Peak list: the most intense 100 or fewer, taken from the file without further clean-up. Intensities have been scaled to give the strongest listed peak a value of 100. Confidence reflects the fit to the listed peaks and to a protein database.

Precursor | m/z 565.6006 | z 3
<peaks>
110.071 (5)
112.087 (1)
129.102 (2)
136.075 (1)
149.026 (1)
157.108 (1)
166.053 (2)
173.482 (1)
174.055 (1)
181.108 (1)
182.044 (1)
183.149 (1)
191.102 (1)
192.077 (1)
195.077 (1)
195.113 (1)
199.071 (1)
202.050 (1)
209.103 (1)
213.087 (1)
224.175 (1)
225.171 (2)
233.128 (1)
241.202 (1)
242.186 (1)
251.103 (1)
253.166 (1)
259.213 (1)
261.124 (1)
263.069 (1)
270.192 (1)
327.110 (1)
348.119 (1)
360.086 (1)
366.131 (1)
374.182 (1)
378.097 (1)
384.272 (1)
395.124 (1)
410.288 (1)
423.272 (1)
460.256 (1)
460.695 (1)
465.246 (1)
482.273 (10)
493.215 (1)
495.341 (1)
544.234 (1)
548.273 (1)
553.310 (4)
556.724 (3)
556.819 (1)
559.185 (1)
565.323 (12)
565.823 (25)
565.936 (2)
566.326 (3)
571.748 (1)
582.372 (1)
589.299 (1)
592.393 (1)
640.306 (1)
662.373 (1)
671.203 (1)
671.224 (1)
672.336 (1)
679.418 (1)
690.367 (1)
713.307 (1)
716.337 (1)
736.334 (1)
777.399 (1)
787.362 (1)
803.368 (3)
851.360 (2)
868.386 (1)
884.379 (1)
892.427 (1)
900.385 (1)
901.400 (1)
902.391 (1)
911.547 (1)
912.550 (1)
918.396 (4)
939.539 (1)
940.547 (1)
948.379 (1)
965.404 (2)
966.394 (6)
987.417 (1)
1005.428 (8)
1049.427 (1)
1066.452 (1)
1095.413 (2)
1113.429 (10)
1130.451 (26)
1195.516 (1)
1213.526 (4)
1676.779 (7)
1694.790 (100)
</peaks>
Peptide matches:
#1 RLPDAHSDYARYSGS | good
Modifications: none
Theoretical neutral mass: 1693.7808 Da
Precursor mass error: -0.5 ppm
Bond coverage: 7 of 14
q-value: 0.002
Protein match: RNA-binding protein 14 (RBM14, Q96PK6)
Neutral mass: 1693.780 Da
Order not fixed by the main ion series: R1-L2, P3-D4, A10-S15
Peak labels:
- imm H, 110.071
- imm R-NH3, 112.087
- imm Y, 136.075
- b4-NH3^2, 233.128
- b2-NH3, 253.166
- b2, 270.192
- internal SDY-H2O, 348.119
- internal SDY, 366.131
- b4-NH3, 465.246
- b4, 482.273
- b5, 553.310
- y10^2, 571.748
- y6, 640.306
- a6, 662.373
- b6, 690.367
- y13^2, 713.307
- b7, 777.399
- y7, 803.368
- b8, 892.427
- y8-H2O, 900.385
- y8, 918.396
- y9-H2O, 987.417
- y9, 1005.428
- y11-H2O, 1195.516
- y11, 1213.526
- p, 1694.790
Probably mixed in: RLPKSPPYTA/2 at m/z 565.32, with y2 191.102, b4 495.341, y5 548.273, b5 582.372, b8 939.539

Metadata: Origin (species): Homo sapiens. Sample details: run type: fraction series; strain: SK-N-MC expressing HLA-A*02:01; material: cells; health: Ewing sarcoma; treatment: untreated; extract: HLA class I peptides (bb7.2 immunoprecipitation); fraction: 3. Prep note: protease digestion skipped. The data come from Orbitrap Fusion.